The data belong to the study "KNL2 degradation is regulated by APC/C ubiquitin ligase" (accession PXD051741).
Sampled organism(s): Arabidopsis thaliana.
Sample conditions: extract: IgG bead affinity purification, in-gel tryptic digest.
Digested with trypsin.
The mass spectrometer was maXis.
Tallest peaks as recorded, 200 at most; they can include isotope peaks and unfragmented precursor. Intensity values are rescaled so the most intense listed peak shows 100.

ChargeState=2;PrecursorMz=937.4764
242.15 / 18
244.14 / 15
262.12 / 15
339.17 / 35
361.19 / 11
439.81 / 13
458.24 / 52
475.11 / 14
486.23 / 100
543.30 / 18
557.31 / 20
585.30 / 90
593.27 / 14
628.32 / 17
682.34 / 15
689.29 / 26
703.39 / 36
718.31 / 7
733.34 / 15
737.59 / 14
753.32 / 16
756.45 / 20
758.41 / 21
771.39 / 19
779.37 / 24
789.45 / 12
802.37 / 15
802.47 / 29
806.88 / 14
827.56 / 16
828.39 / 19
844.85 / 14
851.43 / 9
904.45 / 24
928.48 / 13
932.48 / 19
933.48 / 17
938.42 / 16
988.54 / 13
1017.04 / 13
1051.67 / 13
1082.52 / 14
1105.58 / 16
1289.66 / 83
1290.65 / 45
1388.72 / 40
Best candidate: not identified